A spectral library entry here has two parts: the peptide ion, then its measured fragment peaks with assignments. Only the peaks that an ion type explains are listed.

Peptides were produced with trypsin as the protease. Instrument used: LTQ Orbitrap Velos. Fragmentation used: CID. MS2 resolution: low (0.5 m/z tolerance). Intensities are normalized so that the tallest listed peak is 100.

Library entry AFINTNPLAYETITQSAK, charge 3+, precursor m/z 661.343
    1112.64	11 <y10 M+1>
    1111.53	18 <y10>
    1105.66	12 <b10>
    1040.50	22 <y9>
    943.57	22 <b9 M+1>
    942.48	47 <b9>
    882.66	100 <y16^2+>
    878.52	12 <y8 M+1>
    877.46	29 <y8>
    871.47	14 <b8>
    826.17	42 <y15^2+>
    817.09	54 <y15-18^2+>
    775.62	30 <b14^2+>
    769.19	11 <y14^2+>
    749.48	16 <y7 M+1>
    748.41	69 <y7>
    718.30	14 <y13^2+>
    716.00	80 <b13-18^2+>
    648.56	14 <y6 M+1>
    647.40	44 <y6>
    643.29	40 <b6-18>
    617.97	18 <b11^2+>
    553.41	23 <b10^2+>
    547.32	14 <b5>
    535.26	12 <y5 M+1>
    534.26	75 <y5>
    520.95	29 <y9^2+>
    471.84	24 <b9^2+>
    433.28	36 <y4>
    332.23	14 <b3>
    305.17	13 <y3>
Reliability: very high, 99%

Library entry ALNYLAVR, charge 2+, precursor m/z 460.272
    745.51	5 <b7>
    736.52	21 <y6 M+1>
    735.44	100 <y6>
    728.49	7 <b7-17>
    719.51	5 <y6-17 M+1>
    718.45	19 <y6-17>
    646.33	16 <b6>
    629.41	5 <b6-17>
    622.51	4 <y5 M+1>
    621.45	30 <y5>
    576.52	10 <b5 M+1>
    575.38	21 <b5>
    451.47	65 <prec-18^2+>
    445.25	6 <b4-17>
    441.34	13 <y4-17>
    434.29	12 <a4>
    425.24	13 <y7^2+>
    368.29	27 <y6^2+>
    345.26	33 <y3>
    299.18	16 <b3>
    274.22	21 <y2>
    185.06	17 <b2>
    175.16	8 <y1>
    157.13	11 <a2 or y1-18>
Reliability: very high, 99%

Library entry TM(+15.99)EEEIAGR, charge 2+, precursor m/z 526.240
    950.56	2 <y8>
    877.39	2 <b8>
    821.37	2 <b7 M+1>
    820.40	9 <b7>
    804.47	46 <y7 M+1>
    803.47	100 <y7>
    785.43	7 <y7-18>
    749.32	10 <b6>
    731.43	4 <b6-18>
    675.43	8 <y6 M+1>
    674.39	28 <y6>
    637.34	3 <b5 M+1>
    636.27	7 <b5>
    618.33	6 <b5-18>
    546.41	7 <y5 M+1>
    545.35	21 <y5>
    517.40	58 <prec-18^2+>
    507.24	13 <b4>
    479.24	7 <a4>
    475.90	15 <y8^2+>
    417.36	4 <y4 M+1>
    416.32	18 <y4>
    378.20	10 <b3>
    360.13	3 <b3-18>
    303.17	18 <y3>
    249.01	16 <b2>
    232.15	8 <y2>
    214.08	13 <y2-18>
Reliability: very high, 99%